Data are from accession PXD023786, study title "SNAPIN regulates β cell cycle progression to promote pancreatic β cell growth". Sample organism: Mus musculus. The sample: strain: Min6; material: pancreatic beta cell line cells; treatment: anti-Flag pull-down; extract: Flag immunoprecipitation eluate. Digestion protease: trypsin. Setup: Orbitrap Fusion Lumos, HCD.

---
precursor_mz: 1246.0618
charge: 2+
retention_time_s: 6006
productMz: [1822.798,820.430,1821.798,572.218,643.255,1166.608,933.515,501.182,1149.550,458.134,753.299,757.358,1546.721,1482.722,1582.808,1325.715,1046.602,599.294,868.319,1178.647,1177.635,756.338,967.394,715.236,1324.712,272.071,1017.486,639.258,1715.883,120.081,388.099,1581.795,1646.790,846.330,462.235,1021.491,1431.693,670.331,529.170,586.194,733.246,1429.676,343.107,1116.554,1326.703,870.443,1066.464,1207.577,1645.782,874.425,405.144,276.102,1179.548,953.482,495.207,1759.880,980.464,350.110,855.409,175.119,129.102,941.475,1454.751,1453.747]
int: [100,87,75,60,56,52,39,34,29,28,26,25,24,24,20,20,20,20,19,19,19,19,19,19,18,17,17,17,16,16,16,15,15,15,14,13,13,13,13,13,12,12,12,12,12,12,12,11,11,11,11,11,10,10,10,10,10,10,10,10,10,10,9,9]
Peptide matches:
#1 EC[Carbamidomethyl]ADAGELVDSEVVM[Oxidation]LSAHWEK (0.99)
Modifications: carbamidomethylation on C2 and oxidation on M15
Formula: C105H163N27O39S2
Calculated mass: 2490.1043 Da
Precursor mass error: +1.9 ppm
From protein: Dysbindin (Dtnbp1, Q91WZ8)
Observed mass: 2490.109 Da
Annotated peaks: 1822.798 [b17 isotope]; 1821.798 [b17]; 458.134 [b4-H2O]; 757.358 [y6]; 1546.721 [y13]; 1482.722 [y13-CH4SO]; 1582.808 [y14-CH4SO isotope]; 599.294 [y4]; 715.236 [b7-H2O]; 272.071 [b2-H2O]; 1017.486 [y8]; 1581.795 [y14-CH4SO]; 1646.790 [y14 isotope]; 846.330 [b8]; 462.235 [y3]; 1431.693 [y12]; 670.331 [y5]; 529.170 [b5-H2O]; 586.194 [b6-H2O]; 733.246 [b7]; 343.107 [b3-H2O]; 1116.554 [y9]; 870.443 [y7]; 1645.782 [y14]; 953.482 [y8-CH4SO]; 129.102 [y1-H2O]